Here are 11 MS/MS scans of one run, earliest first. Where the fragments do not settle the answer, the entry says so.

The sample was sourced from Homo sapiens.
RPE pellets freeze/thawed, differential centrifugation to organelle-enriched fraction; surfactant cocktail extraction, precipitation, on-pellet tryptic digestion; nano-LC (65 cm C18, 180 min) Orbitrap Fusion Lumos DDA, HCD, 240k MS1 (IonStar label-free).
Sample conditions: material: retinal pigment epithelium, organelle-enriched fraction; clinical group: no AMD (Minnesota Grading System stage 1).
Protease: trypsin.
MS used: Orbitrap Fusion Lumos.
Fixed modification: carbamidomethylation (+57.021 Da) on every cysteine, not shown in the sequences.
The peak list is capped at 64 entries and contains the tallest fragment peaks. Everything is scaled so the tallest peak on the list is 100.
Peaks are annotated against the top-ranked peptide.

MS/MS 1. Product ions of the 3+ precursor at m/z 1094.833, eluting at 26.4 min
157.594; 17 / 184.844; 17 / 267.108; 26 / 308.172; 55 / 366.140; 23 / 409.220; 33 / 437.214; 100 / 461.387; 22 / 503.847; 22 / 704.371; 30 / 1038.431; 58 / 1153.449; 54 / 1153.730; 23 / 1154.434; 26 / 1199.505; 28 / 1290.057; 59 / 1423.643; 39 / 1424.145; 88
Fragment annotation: {"int HE": 267.108, "b3": 308.172, "a4": 409.220, "b4": 437.214, "b7": 704.371, "y10": 1038.431, "y11": 1153.449, "y24++": 1290.057, "y27++": 1423.643, "y27++ iso1": 1424.145}
Peptide: VAHEPVAPPEDKESESEAKVDGETASDSESR [tentative, 60%]
Neutral mass: 3281.477 Da

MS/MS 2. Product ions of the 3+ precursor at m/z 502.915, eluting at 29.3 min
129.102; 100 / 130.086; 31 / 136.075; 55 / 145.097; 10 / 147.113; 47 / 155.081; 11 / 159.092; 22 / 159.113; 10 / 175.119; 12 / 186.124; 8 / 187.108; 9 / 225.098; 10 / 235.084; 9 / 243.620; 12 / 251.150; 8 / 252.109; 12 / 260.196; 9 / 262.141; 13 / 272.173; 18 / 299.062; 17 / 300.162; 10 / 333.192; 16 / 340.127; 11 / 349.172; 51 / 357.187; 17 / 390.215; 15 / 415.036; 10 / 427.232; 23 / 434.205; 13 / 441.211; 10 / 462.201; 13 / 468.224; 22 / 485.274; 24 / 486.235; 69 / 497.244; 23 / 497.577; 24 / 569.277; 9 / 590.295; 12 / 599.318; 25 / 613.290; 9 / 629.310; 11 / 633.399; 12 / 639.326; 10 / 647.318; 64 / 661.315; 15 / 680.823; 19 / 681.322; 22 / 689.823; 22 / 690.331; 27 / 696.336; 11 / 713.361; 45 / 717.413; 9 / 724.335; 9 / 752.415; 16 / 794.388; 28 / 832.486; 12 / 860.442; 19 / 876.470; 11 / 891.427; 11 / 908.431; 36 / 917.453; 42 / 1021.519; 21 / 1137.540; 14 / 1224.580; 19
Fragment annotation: {"y1-H2O": 129.102, "y1-NH3": 130.086, "imm Y": 136.075, "y1": 147.113, "int GP": 155.081, "b2": 186.124, "int HS": 225.098, "y4++": 243.620, "int LH": 251.150, "y2": 262.141, "y5++": 300.162, "int HSD": 340.127, "y3": 349.172, "y6++": 357.187, "b5": 427.232, "y12+++": 441.211, "int PSGYG": 462.201, "y4-H2O": 468.224, "y4": 486.235, "precursor-NH3+++": 497.244, "precursor-NH3+++ iso1": 497.577, "y10++": 569.277, "b6": 590.295, "y5": 599.318, "b7-H2O": 629.310, "b7": 647.318, "y12++": 661.315, "b13++": 680.823, "b13++ iso1": 681.322, "y13++": 689.823, "y6-NH3": 696.336, "y6": 713.361, "b8": 794.388, "b9": 908.431, "y8": 917.453, "b10": 1021.519, "y10": 1137.540, "y11": 1224.580}
Peptide: KGPSGYGFNLHSDK [confident, 99%]
Elemental formula: C67H99N19O21 | Matched intensity: 74% | Source protein: Na(+)/H(+) exchange regulatory cofactor NHE-RF1 (NHERF1, O14745) | Neutral mass: 1505.723 Da

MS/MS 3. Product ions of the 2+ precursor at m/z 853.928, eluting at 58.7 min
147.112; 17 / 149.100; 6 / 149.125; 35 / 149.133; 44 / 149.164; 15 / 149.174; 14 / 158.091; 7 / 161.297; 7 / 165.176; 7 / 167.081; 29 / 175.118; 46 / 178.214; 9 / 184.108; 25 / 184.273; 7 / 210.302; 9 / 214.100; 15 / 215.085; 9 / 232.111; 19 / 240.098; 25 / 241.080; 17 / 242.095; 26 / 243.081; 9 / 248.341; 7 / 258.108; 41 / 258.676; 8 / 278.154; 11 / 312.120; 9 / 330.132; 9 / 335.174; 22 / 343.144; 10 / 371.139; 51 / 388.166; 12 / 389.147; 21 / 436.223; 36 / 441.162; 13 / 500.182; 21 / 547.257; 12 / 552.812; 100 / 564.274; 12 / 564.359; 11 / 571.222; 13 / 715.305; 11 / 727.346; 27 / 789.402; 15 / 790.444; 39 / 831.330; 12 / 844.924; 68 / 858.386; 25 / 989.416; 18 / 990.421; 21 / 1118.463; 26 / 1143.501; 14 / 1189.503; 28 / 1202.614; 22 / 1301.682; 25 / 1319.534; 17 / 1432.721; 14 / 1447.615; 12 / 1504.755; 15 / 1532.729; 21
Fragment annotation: {"y1-NH3": 158.091, "y1": 175.118, "b2-H2O": 240.098, "b2-NH3": 241.080, "b2": 258.108, "b3-H2O": 371.139, "b3": 389.147, "y9++": 552.812, "y4": 564.359, "y13++": 789.402, "y6": 790.444, "precursor-H2O++": 844.924, "b10": 1143.501, "y10-NH3": 1202.614, "y11-NH3": 1301.682, "y12-NH3": 1432.721, "b13": 1532.729}
Peptide: EQMVDASRPELLYR [confident, 99%]
Elemental formula: C73H119N21O24S | Matched intensity: 43% | Source protein: Alpha-1,3-mannosyl-glycoprotein 2-beta-N-acetylglucosaminyltransferase (MGAT1, P26572) | Neutral mass: 1705.841 Da
Likely interfering peptide: QMQEAEMMYQTGMK (2+), giving y1 147.112, y2 278.154, y3 335.174, b3 388.166, y4 436.223, y6 727.346, y7 858.386, y8 989.416, y9 1118.463, y10 1189.503

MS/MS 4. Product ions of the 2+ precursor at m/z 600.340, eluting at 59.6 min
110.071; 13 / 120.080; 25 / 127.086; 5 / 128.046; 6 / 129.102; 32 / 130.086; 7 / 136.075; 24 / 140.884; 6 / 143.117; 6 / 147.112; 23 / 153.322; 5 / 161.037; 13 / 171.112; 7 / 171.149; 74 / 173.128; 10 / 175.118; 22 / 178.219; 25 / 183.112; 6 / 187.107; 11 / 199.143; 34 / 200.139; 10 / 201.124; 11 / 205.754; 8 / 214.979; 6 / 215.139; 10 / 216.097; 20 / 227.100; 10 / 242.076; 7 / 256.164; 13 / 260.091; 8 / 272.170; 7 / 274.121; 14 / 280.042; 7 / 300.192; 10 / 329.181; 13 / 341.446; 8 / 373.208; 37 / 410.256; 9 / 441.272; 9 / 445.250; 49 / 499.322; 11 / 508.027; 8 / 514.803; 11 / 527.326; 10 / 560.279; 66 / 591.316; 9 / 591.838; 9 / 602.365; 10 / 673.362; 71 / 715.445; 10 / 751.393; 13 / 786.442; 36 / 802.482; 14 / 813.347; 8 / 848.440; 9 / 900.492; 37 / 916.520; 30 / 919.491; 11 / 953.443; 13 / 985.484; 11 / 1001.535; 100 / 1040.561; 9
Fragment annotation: {"a2": 171.149, "int VT-CO": 173.128, "y1": 175.118, "int VT-H2O": 183.112, "b2": 199.143, "int VT": 201.124, "int TN": 216.097, "b3": 300.192, "int TNL": 329.181, "y4": 445.250, "a5": 499.322, "b5": 527.326, "y5": 560.279, "y6": 673.362, "y7": 786.442, "y8": 900.492, "y9": 1001.535}
Peptide: VVTNLIDGVNR [confident, 99%]
Elemental formula: C51H90N16O17 | Matched intensity: 51% | Source protein: Katanin-interacting protein (KATNIP, O60303) | Neutral mass: 1198.665 Da

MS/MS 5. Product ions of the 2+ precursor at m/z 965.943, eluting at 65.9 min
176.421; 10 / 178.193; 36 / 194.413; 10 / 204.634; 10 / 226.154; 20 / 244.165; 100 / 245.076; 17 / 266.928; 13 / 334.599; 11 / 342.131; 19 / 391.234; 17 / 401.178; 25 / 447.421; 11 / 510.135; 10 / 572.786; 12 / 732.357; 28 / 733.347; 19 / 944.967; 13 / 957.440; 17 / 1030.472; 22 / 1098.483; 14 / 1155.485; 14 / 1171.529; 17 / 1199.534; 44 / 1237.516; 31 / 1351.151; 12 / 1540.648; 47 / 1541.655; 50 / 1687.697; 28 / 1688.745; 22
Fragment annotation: {"y2-H2O": 226.154, "y2": 244.165, "int ED": 245.076, "int PED": 342.131, "y3": 391.234, "b3": 401.178, "y6": 732.357, "precursor-NH3++": 957.440, "b10": 1098.483, "a11": 1171.529, "b11": 1199.534, "b14": 1540.648, "b14 iso1": 1541.655}
Peptide: REDGGYTFTATPEDFPK [fairly confident, 90%]
Elemental formula: C86H123N21O30 | Matched intensity: 59% | Source protein: Transducin beta-like protein 2 (TBL2, Q9Y4P3) | Neutral mass: 1929.871 Da

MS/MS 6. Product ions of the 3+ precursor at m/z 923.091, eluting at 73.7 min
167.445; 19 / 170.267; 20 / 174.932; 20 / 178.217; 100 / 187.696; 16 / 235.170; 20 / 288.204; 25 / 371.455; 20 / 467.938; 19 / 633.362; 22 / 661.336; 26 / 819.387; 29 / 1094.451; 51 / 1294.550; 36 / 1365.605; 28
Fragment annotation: {"y2": 288.204, "y7": 661.336, "y9": 819.387, "y11": 1094.451, "y13": 1294.550, "y14": 1365.605}
Peptide: SPVTAVSASETSGDIATVCDSAGGGSDLR [tentative, 60%]
Neutral mass: 2766.251 Da

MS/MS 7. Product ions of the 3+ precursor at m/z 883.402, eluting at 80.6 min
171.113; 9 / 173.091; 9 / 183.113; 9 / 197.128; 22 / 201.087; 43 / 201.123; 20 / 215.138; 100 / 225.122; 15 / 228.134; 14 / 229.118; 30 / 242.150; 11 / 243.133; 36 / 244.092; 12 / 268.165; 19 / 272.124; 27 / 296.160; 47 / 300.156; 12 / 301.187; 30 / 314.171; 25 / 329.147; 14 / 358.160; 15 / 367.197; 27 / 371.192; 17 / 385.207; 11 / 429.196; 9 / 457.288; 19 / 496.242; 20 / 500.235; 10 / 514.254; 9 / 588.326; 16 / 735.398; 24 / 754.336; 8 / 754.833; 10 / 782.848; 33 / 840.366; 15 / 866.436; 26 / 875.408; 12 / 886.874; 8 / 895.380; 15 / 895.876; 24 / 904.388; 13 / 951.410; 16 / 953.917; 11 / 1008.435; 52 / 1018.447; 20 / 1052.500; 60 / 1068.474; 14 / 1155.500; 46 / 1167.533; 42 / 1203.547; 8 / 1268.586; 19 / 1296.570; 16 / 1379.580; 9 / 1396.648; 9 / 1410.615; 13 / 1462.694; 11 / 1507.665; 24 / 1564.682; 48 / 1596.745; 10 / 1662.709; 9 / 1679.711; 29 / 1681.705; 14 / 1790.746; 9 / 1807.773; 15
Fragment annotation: {"int AE-CO": 173.091, "int AE": 201.087, "int EV-CO": 201.123, "a2": 215.138, "b2-H2O": 225.122, "int VQ": 228.134, "int EV": 229.118, "b2": 243.133, "int QD": 244.092, "int AAE": 272.124, "b3-H2O": 296.160, "int AEV": 300.156, "y3": 301.187, "b3": 314.171, "int EVE": 358.160, "b4-H2O": 367.197, "int AAEV": 371.192, "b4": 385.207, "int AEVE": 429.196, "y4": 457.288, "b5-H2O": 496.242, "b5": 514.254, "y5": 588.326, "y6": 735.398, "y13++": 754.336, "y13++ iso1": 754.833, "y14++": 782.848, "y15++": 840.366, "y7": 866.436, "y16-H2O++": 895.380, "y16-NH3++": 895.876, "y16++": 904.388, "y17++": 953.917, "y18++": 1018.447, "y9": 1052.500, "y10": 1167.533, "y22++": 1203.547, "y11": 1296.570, "y12": 1410.615, "y13": 1507.665, "y14": 1564.682, "y15": 1679.711, "y16-NH3": 1790.746, "y16": 1807.773}
Peptide: ELAAEVEVQDGPNEDGEMFMRPGK [confident, 99%]
Elemental formula: C111H174N30O41S2 | Matched intensity: 76% | Source protein: Cytochrome c1, heme protein, mitochondrial (CYC1, P08574) | Neutral mass: 2647.184 Da

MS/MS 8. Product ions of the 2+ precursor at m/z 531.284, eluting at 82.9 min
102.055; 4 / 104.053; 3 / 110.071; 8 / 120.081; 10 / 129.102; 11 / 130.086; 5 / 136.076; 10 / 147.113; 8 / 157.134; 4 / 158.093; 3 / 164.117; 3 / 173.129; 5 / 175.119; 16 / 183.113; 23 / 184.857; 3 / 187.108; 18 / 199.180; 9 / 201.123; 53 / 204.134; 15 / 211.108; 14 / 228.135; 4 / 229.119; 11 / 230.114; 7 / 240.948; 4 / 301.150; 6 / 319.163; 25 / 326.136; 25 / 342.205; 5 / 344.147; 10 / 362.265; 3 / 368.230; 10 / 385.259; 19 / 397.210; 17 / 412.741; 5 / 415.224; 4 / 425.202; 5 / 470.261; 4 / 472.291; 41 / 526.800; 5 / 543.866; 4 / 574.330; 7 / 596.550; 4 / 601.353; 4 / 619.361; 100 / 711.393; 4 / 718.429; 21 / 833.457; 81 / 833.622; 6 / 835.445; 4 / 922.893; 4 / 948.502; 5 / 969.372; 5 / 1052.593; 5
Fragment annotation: {"a1": 102.055, "imm F": 120.081, "y1-NH3": 158.093, "y1": 175.119, "a2": 201.123, "b2-H2O": 211.108, "y4-NH3++": 228.135, "b2": 229.119, "b3-H2O": 326.136, "b3": 344.147, "y3-NH3": 368.230, "y3": 385.259, "b4-H2O": 425.202, "y4": 472.291, "y5-H2O": 601.353, "y5": 619.361, "y6": 718.429, "y7": 833.457}
Peptide: EVDVFSPLR [confident, 99%]
Elemental formula: C48H76N12O15 | Matched intensity: 63% | Source protein: Metal transporter CNNM3 (CNNM3, Q8NE01) | Neutral mass: 1060.553 Da

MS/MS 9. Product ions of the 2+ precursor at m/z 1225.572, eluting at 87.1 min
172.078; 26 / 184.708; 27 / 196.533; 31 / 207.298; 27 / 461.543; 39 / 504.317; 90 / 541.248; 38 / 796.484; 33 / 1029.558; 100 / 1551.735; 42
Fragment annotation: {"y4": 504.317, "y9": 1029.558, "y14": 1551.735}
Peptide: LPSTDQQESCSSTPGLEEPLFK [tentative, 60%]
Neutral mass: 2449.129 Da

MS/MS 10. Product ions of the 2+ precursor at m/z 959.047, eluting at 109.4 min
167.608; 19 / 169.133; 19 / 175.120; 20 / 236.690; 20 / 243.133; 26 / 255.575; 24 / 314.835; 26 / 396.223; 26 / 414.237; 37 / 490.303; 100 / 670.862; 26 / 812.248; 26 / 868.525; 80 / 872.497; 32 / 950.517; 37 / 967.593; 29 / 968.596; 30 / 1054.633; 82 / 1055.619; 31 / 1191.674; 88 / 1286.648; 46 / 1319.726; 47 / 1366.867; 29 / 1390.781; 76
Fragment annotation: {"y1": 175.120, "int LE": 243.133, "b5-H2O": 396.223, "b5": 414.237, "y7": 868.525, "b10": 950.517, "y8": 967.593, "y8 iso1": 968.596, "y9": 1054.633, "y10": 1191.674, "y11": 1319.726, "y12": 1390.781}
Peptide: SLAAALAQHSVPLQLELR [fairly confident, 90%]
Elemental formula: C85H145N25O25 | Matched intensity: 59% | Source protein: Tumor necrosis factor receptor type 1-associated DEATH domain protein (TRADD, Q15628) | Neutral mass: 1916.079 Da

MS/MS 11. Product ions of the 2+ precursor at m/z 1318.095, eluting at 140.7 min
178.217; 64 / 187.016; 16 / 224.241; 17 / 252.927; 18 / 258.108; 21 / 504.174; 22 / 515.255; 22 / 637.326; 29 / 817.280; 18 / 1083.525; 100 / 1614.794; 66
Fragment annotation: {"int QE": 258.108, "b4": 504.174, "y6": 637.326, "y9": 1083.525, "y14": 1614.794}
Peptide: DMQEM[Oxidation]LQEPSFSLPYWNFATGK [tentative, 55%]
Neutral mass: 2634.175 Da